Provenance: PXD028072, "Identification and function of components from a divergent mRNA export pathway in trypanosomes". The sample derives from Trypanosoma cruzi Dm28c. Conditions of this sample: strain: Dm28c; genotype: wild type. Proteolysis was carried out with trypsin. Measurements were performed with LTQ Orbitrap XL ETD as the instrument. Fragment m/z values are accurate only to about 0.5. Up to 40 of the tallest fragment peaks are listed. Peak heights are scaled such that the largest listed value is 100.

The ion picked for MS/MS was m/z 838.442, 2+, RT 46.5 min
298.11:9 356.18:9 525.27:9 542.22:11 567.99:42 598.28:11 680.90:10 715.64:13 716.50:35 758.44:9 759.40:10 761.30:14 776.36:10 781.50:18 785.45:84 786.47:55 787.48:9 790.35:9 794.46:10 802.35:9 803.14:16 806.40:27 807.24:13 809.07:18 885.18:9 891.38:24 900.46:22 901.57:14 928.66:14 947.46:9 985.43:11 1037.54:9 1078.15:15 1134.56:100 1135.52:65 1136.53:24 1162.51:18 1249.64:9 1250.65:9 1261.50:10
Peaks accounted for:
785.45,y7+
900.46,y8+ +D
1037.54,y9+ +H
1134.56,y10+ +P
567.99,y10++
1249.64,y11+ +D
781.50,y14++ +LQA
356.18,b3+ +NLQ
542.22,b5+ +AD
776.36,b7+ +PH
891.38,b8+ +D
525.27,b5-NH3+
759.40,b7-NH3+
786.47,y7+ isotope
901.57,y8+ isotope
1135.52,y10+ isotope
1250.65,y11+ isotope
Proposed sequence: NLQADPHDPTSILVR
Match confidence: 0.99
Runners-up: nothing close
Calculated mass: 1674.8689 Da
Cleavages seen: 7 of 14
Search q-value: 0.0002
Species: Trypanosoma cruzi
Precursor neutral mass: 1674.869 Da